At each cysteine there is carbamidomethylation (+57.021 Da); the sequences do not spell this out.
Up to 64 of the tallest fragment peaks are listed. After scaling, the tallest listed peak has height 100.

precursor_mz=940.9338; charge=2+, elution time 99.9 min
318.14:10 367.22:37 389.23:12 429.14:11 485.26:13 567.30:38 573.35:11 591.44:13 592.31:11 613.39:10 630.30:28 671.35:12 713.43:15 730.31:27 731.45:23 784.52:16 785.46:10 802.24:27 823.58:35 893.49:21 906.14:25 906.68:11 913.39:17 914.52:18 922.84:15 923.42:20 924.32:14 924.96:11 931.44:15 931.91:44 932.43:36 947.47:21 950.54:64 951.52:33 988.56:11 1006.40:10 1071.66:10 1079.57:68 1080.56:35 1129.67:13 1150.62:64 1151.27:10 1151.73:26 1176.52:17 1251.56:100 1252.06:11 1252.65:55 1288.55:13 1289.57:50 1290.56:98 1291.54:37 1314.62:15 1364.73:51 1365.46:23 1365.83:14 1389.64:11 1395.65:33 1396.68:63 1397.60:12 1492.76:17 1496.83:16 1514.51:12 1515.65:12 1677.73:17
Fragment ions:
y3: 367.22
y5: 567.30
y6: 730.31
y7: 893.49
y8: 950.54
y9: 1079.57
y10: 1150.62
y11: 1251.56
y12: 1364.73
y13: 1492.76
b3: 318.14
b4: 389.23
b6: 630.30
b8: 802.24
b9: 931.44
b10: 988.56
b12: 1314.62
b15: 1677.73
b6-NH3: 613.39
b8-H2O: 784.52
b9-H2O: 913.39
b9-NH3: 914.52
b14-H2O: 1496.83
b7-H2O or y6-NH3: 713.43
precursor-H2O++: 931.91
b8-H2O iso1: 785.46
y8 iso1: 951.52
y9 iso1: 1080.56
Potential peptides: {"MDAAQLTAEGYYSIYGK": 0.99}
Modified residues: none
Chemical formula: C84H125N19O28S
Monoisotopic mass: 1879.8662 Da
Matched intensity: 51%
Bond coverage: 12 of 16
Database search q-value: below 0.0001
Protein: Aconitate hydratase B (AB1Y20_016560, A0AB34IB11)
Location: 768-784
Species: Prymnesium parvum

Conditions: Derived from Prymnesium parvum. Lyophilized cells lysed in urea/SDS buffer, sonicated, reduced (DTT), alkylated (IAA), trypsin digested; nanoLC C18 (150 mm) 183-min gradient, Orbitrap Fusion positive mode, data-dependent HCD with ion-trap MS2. Sample conditions: strain: 12B1; material: lyophilized cell pellet; extract: tryptic peptides (urea/SDS lysate). Proteins were subjected to digestion with trypsin. Spectra were recorded on Orbitrap Fusion using CID fragmentation. Fragment masses are of low resolution, good to about 0.5 m/z.